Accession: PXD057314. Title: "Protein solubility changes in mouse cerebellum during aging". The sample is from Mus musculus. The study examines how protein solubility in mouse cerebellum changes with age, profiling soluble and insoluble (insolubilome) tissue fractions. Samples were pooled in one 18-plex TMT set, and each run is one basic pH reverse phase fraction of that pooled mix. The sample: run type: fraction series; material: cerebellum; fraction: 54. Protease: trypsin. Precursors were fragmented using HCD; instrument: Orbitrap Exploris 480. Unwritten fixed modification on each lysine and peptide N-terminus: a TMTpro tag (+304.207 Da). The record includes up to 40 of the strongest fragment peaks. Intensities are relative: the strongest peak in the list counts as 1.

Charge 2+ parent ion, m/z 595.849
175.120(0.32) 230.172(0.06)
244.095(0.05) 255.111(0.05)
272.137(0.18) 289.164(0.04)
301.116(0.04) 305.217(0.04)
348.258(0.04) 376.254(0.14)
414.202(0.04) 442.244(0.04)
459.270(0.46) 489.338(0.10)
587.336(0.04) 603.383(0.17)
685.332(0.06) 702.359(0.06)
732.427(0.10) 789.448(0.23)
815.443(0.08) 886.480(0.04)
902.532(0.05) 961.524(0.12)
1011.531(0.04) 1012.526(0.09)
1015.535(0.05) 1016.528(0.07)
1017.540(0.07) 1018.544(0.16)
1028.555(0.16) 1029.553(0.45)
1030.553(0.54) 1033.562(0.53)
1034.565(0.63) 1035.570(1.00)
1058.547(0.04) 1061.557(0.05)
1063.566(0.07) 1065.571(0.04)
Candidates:
1) ALNEGINR (0.99)
Calculated monoisotopic mass: 1189.6740 Da; Share of listed intensity explained: 34%; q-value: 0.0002; From protein: Pleckstrin homology domain-containing family O member 2 (Plekho2, Q8K124); Organism: Mus musculus; Stretches of unproven order: none
Annotation:
175.120(0.32)(y1) 230.172(0.06)(unassigned)
244.095(0.05)(unassigned) 255.111(0.05)(unassigned)
272.137(0.18)(y2-NH3) 289.164(0.04)(y2)
301.116(0.04)(internal NEG) 305.217(0.04)(cleaved tag)
348.258(0.04)(a1) 376.254(0.14)(b1)
414.202(0.04)(internal LNEG) 442.244(0.04)(y4-NH3)
459.270(0.46)(y4) 489.338(0.10)(b2)
587.336(0.04)(parent-NH3++) 603.383(0.17)(b3)
685.332(0.06)(y6-NH3) 702.359(0.06)(y6)
732.427(0.10)(b4) 789.448(0.23)(b5)
815.443(0.08)(y7) 886.480(0.04)(unassigned)
902.532(0.05)(b6) 961.524(0.12)(unassigned)
1011.531(0.04)(unassigned) 1012.526(0.09)(unassigned)
1015.535(0.05)(unassigned) 1016.528(0.07)(unassigned)
1017.540(0.07)(unassigned) 1018.544(0.16)(unassigned)
1028.555(0.16)(unassigned) 1029.553(0.45)(unassigned)
1030.553(0.54)(unassigned) 1033.562(0.53)(unassigned)
1034.565(0.63)(unassigned) 1035.570(1.00)(unassigned)
1058.547(0.04)(unassigned) 1061.557(0.05)(unassigned)
1063.566(0.07)(unassigned) 1065.571(0.04)(unassigned)